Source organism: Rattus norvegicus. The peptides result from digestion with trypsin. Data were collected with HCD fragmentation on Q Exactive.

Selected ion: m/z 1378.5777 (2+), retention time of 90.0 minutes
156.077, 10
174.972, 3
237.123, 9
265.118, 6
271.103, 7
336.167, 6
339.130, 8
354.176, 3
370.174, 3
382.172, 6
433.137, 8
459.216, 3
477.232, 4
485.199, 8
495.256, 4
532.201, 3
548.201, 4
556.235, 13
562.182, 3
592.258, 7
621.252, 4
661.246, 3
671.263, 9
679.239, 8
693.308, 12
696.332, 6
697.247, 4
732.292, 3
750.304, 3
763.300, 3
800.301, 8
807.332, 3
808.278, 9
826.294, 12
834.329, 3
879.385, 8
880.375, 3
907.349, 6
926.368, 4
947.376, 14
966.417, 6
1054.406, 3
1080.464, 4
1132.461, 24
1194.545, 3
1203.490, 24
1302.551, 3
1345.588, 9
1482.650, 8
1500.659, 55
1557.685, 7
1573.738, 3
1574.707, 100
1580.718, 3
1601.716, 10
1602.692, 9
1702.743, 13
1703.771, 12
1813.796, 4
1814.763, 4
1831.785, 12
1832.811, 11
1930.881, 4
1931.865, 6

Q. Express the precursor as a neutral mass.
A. From (m/z − 1.00728) × 2 we get 2755.141 Da.

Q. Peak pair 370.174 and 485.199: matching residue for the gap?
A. The residue mass of aspartate (D) is 115.027, which matches the gap of 115.025.

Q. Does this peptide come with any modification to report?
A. None.

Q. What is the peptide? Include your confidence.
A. TYEDGMEVETTPTVAGQFEDADVDH
Reliability: very strong

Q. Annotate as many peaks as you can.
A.
| m/z | ion |
|---|---|
| 156.077 | y1 |
| 237.123 | a2 |
| 265.118 | b2 |
| 271.103 | y2 |
| 370.174 | y3 |
| 433.137 | internal EDGM |
| 485.199 | y4 |
| 548.201 | b5-H2O |
| 556.235 | y5 |
| 671.263 | y6 |
| 679.239 | b6-H2O |
| 693.308 | y13-H2O^2+ |
| 697.247 | b6 |
| 800.301 | y7 |
| 808.278 | b7-H2O |
| 826.294 | b7 |
| 907.349 | b8-H2O |
| 947.376 | y8 |
| 1054.406 | b9 |
| 1132.461 | y10 |
| 1203.490 | y11 |
| 1302.551 | y12 |
| 1482.650 | y14-H2O |
| 1500.659 | y14 |
| 1601.716 | y15 |
| 1702.743 | y16 |
| 1813.796 | y17-H2O |
| 1814.763 | y17-NH3 |
| 1831.785 | y17 |
| 1930.881 | y18 |